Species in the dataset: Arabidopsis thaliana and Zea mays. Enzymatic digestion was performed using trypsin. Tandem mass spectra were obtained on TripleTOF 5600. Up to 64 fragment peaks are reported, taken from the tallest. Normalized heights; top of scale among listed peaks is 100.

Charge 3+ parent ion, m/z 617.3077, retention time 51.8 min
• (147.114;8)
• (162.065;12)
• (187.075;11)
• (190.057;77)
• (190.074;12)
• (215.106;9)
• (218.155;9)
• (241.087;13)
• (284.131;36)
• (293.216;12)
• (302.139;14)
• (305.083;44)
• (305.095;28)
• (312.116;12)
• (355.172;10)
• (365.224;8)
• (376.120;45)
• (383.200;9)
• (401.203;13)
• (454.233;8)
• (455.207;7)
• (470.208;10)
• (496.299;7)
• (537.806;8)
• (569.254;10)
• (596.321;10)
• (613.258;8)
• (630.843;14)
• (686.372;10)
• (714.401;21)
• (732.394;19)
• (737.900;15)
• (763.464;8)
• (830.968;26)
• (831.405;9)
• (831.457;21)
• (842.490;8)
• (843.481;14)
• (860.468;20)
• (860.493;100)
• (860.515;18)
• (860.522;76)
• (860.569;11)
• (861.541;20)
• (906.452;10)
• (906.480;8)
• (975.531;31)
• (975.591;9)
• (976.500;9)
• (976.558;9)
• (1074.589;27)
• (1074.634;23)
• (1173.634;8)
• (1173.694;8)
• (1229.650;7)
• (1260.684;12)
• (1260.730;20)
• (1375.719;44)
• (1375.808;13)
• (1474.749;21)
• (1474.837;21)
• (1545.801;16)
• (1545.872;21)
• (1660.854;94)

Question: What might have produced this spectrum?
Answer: [+42.0106]-M[+15.9949]DAVDSVVDPLREFAK - 99%

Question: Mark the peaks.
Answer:
- y1, 147.114
- y2, 218.155
- y3, 365.224
- y6, 763.464
- y7, 860.493
- y8, 975.531
- y9, 1074.589
- y9^2, 537.806
- y10, 1173.634
- y11, 1260.684
- y11^2, 630.843
- y12, 1375.719
- y13, 1474.749
- y13^2, 737.900
- y14, 1545.801
- y15, 1660.854
- b1, 190.057
- b2, 305.083
- b3, 376.120
- y7-H2O, 842.490
- y7-NH3, 843.481
- b2-CH4SO, 241.087
- b3-CH4SO, 312.116
- int DA, 187.075
- int VD, 215.106
- int VDS, 302.139
- int VDSV, 401.203
- int PLREFA, 714.401

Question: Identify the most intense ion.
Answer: The m/z 860.493 peak is y7, meaning the last 7 residues (PLREFAK), charge 1+.

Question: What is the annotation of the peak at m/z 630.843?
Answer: m/z 630.843 represents y11^2, namely the last 11 residues (SVVDPLREFAK), charge 2+.

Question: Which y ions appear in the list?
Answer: y1, y2, y3, y6, y7, y8, y9, y10, y11, y12, y13, y14 and y15.

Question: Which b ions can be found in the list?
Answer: b1, b2 and b3.